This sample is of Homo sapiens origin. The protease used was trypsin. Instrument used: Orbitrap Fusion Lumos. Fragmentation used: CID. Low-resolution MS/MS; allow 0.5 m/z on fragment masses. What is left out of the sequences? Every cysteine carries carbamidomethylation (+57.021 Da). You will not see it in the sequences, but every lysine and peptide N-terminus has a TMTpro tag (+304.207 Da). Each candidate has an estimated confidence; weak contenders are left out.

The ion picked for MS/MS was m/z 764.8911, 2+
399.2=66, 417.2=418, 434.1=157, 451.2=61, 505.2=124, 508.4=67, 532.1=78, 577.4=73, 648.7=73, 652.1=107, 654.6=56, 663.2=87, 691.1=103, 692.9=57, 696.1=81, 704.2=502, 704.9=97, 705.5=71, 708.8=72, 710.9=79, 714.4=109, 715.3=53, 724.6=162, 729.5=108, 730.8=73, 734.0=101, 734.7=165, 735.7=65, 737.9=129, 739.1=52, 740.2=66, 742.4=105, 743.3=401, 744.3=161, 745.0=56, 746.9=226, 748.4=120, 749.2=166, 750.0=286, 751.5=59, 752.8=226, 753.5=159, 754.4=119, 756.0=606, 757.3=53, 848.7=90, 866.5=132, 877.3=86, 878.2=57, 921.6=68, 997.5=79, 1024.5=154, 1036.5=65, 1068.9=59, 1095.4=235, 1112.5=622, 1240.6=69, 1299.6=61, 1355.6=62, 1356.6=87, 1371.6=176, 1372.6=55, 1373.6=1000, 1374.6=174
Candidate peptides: {"EAFTIMDQNR": "very strong, 98%"}
Mods: only the fixed ones
Calculated mass: 1527.7676 Da
Intensity explained: 34%
Backbone bonds with an ion: 8 of 9
Residues the ladder does not order: N9-R10
Fragment assignments: y3-H2O (399.2), y3 (417.2), b1 (434.1), b2 (505.2), y4 (532.1), b3 (652.1), y5 (663.2), b4 (753.5), parent-H2O++ (756.0), b5 (866.5), y7 (877.3), y7 isotope (878.2), b6 (997.5), y8 (1024.5), y9 (1095.4), b7 (1112.5), b8 (1240.6)